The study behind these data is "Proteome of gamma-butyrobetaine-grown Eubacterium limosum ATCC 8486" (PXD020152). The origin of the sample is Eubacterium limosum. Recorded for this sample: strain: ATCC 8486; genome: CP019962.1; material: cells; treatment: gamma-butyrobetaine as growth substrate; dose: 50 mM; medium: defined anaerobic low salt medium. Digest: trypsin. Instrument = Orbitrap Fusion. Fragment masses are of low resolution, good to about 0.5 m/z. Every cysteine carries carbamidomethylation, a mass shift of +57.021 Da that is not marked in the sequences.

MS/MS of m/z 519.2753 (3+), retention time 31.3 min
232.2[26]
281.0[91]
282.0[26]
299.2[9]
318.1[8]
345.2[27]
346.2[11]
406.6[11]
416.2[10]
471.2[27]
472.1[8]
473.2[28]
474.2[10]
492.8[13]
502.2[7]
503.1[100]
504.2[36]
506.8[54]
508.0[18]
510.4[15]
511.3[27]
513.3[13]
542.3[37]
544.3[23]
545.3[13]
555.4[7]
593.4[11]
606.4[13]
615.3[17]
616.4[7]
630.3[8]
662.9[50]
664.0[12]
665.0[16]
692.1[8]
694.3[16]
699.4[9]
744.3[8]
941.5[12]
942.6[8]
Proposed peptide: NLN[Deamidated]VQELEAAQLGR (0.50); N[Deamidated]LNVQELEAAQLGR (0.25); NLNVQ[Deamidated]ELEAAQLGR (0.20)
The peaks do not settle the modification site.
Precursor neutral mass: 1554.804 Da
What each peak is, assuming the first:
232.2 y2+
345.2 y3+
406.6 b7++
471.2 b8++
473.2 y4+
474.2 y4+ M+1
506.8 b9++
513.3 p-H2O+++
542.3 b10++
544.3 y5+
606.4 b11++
615.3 y6+
616.4 y6+ M+1
662.9 b12++
665.0 y12++
699.4 b6+
744.3 y7+
941.5 b8+
942.6 b8+ M+1